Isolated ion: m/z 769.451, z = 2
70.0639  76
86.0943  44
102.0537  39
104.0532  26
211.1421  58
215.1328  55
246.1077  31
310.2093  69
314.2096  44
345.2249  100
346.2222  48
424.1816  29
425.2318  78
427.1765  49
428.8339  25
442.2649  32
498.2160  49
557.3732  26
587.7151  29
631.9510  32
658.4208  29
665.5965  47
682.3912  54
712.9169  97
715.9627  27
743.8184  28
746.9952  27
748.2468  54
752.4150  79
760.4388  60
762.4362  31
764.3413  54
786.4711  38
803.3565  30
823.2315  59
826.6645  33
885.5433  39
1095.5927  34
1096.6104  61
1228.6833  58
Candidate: LPVDDLVQTLVGLR
Chance of being right: 99%
Modifications: none | Molecular formula: C69H120N18O21 | Monoisotopic mass: 1536.8875 Da | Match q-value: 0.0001 | From protein: glycine--tRNA ligase (glyS, I3R0N8) | Position in protein: 563-576 | Organism: Haloferax mediterranei
Assigned peaks:
* 345.2249 = y3
* 557.3732 = y5
* 658.4208 = y6
* 786.4711 = y7
* 885.5433 = y8
* 1228.6833 = y11
* 712.9169 = y13++
* 211.1421 = b2
* 310.2093 = b3
* 425.2318 = b4
* 752.4150 = b7
* 1096.6104 = y10-NH3
* 760.4388 = precursor-H2O++
* 427.1765 = PVDD internal
* 442.2649 = LVQT internal
* 70.0639 = imm(P)
* 86.0943 = imm(L/I)

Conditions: The sample was sourced from Haloferax mediterranei ATCC 33500. Sample details: strain: R-4 (ATCC 33500); material: membrane fraction (detergent micelles); genotype: wild type; treatment: anaerobic with 50 mM nitrate (denitrifying); time: 6 days anaerobic incubation; medium: 20% salt water with 0.5% yeast extract; extract: Triton X-100 solubilised membrane proteins; method: reversed-phase peptide LC, positive ESI QTOF, Auto MS/MS. Proteins were subjected to digestion with trypsin. Spectra were acquired by CID fragmentation.